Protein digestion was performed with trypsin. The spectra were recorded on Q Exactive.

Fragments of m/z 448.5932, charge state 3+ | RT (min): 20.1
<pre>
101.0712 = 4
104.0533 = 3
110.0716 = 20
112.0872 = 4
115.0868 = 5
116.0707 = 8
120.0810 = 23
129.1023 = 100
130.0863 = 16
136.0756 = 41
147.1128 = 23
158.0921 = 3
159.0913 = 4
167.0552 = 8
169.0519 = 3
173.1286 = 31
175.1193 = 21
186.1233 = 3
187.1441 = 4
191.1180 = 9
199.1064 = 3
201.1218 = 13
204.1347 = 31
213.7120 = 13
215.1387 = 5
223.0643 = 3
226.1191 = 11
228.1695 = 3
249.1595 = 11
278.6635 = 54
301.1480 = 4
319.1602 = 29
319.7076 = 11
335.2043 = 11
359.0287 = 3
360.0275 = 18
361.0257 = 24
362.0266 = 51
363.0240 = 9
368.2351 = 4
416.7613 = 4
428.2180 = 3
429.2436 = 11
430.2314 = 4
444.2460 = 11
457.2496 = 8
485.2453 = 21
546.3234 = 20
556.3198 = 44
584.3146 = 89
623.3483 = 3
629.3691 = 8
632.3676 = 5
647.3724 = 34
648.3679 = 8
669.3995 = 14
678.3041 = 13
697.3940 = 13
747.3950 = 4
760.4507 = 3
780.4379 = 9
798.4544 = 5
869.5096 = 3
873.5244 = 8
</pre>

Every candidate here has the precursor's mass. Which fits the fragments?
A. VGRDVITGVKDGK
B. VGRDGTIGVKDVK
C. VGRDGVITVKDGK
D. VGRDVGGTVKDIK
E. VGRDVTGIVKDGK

C
For the b and y ions, the match counts are 6 for A, 3 for B, 11 for C, 4 for D and 6 for E.

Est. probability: 99%
Annotation: 112.0872 -> imm R-NH3 | 129.1023 -> a2 | 130.0863 -> y1-NH3 | 147.1128 -> y1 | 173.1286 -> TV-CO internal | 186.1233 -> y2-H2O | 187.1441 -> IT-CO internal | 201.1218 -> TV internal | 204.1347 -> y2 | 215.1387 -> IT internal | 228.1695 -> VK internal | 301.1480 -> y3-H2O | 319.1602 -> y3 | 428.2180 -> b4 | 429.2436 -> y4-H2O | 430.2314 -> y4-NH3 | 444.2460 -> TVKD internal | 457.2496 -> a5 | 485.2453 -> b5 | 546.3234 -> y5 | 556.3198 -> a6 | 584.3146 -> b6 | 629.3691 -> y6-H2O | 647.3724 -> y6 | 669.3995 -> a7 | 697.3940 -> b7 | 760.4507 -> y7 | 780.4379 -> b8-H2O | 798.4544 -> b8